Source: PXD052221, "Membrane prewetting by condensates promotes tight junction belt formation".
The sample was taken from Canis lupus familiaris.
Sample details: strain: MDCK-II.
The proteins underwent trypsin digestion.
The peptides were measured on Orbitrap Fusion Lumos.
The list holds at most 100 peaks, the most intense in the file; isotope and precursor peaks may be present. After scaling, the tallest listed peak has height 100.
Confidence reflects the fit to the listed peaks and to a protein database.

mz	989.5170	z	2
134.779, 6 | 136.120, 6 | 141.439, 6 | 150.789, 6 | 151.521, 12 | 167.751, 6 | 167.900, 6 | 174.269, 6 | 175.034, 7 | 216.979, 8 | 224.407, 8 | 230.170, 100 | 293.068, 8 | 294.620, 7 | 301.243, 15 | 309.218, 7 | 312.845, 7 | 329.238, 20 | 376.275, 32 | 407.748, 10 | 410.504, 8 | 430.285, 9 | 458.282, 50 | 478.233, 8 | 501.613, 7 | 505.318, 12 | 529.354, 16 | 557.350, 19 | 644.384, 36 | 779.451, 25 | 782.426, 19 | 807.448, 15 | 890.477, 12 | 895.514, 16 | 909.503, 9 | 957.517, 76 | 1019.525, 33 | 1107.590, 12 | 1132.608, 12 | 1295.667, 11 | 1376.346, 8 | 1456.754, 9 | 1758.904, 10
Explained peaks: 230.170 cleaved tag, 301.243 a1, 329.238 b1, 376.275 y1, 430.285 a2, 458.282 b2, 505.318 y2, 529.354 a3, 557.350 b3, 644.384 b4, 779.451 a5, 782.426 y4, 807.448 b5, 890.477 b6-CH4SO, 895.514 y5, 957.517 p-CH4SO(2+), 1019.525 b7-CH4SO, 1107.590 y7-CH4SO, 1132.608 b8-CH4SO, 1295.667 b9-CH4SO, 1456.754 y10-CH4SO
Putative IDs:
  (+229.16)-VEVSYM(+15.99)EIYNEK(+229.16) - 99%
Chemical formula: C83[13C]8H142N16[15N]2O28S
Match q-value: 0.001
Precursor neutral mass: 1977.019 Da